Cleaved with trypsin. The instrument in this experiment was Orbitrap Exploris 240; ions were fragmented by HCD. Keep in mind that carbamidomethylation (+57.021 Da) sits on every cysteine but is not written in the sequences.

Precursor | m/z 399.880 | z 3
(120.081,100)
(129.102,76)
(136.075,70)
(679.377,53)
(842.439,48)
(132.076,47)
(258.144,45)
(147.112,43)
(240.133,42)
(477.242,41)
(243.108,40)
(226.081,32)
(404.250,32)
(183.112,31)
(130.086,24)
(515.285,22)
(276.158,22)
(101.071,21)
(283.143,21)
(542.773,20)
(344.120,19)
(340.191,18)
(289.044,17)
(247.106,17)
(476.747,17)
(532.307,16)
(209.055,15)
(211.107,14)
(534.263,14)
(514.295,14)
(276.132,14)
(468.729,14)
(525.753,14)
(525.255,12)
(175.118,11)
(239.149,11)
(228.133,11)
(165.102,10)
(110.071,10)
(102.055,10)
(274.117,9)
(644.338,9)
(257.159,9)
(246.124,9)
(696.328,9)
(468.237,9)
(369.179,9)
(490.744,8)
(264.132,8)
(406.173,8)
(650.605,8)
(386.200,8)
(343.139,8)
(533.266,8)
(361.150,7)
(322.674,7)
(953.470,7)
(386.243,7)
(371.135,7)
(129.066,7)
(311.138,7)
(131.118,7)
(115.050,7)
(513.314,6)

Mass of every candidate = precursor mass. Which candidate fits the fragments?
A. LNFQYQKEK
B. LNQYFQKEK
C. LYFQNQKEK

Option B.

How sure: high
Ions assigned:
101.071 → immonium Q
102.055 → immonium E
120.081 → immonium F
129.102 → y1-H2O
130.086 → y1-NH3
136.075 → immonium Y
147.112 → y1
211.107 → b2-NH3
228.133 → b2
243.108 → int. NQ
257.159 → int. QK
258.144 → y2-H2O
276.132 → int. FQ
276.158 → y2
283.143 → int. YF-CO
311.138 → int. YF
340.191 → y5(2+)
386.200 → int. QKE
386.243 → y3-H2O
404.250 → y3
406.173 → int. NQY
476.747 → y7-H2O(2+)
477.242 → y7-NH3(2+)
514.295 → y4-H2O
515.285 → y4-NH3
532.307 → y4
534.263 → y8-NH3(2+)
542.773 → y8(2+)
679.377 → y5
842.439 → y6
953.470 → y7-NH3